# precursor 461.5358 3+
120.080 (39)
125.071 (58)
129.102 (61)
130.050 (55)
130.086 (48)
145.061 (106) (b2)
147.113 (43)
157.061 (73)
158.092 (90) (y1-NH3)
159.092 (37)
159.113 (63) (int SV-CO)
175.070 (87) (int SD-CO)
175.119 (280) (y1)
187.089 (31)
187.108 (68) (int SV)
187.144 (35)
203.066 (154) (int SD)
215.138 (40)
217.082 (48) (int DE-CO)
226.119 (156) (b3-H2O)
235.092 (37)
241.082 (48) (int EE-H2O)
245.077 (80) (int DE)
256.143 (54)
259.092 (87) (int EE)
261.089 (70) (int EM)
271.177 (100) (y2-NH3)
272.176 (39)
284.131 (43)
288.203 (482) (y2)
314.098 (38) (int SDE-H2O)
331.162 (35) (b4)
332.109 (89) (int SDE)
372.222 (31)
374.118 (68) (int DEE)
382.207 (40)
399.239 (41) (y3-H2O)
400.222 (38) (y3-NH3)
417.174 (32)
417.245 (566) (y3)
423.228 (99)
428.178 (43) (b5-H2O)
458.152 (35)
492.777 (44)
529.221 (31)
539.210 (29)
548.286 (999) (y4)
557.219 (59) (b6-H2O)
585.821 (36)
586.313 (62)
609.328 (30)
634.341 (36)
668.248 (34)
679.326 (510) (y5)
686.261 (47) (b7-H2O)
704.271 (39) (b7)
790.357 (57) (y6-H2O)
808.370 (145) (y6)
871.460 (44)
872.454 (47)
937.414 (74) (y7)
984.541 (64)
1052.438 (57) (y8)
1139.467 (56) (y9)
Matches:
1) GSVSDEEMMELR | very high
Modified residues: none
Molecular formula: C54H91N15O23S2
Protein: Plastin-2 (LCP1, P13796)
Protein positions: 4-15
Neutral mass: 1381.586 Da
Stretches of unproven order: G1-S2

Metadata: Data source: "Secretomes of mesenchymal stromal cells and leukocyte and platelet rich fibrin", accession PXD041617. Species: Homo sapiens. Sample conditions: material: L-PRF conditioned medium; extract: conditioned medium, 3 kDa ultrafiltration. Proteolysis: trypsin. Spectra were acquired by HCD fragmentation; the instrument was LTQ Orbitrap Elite.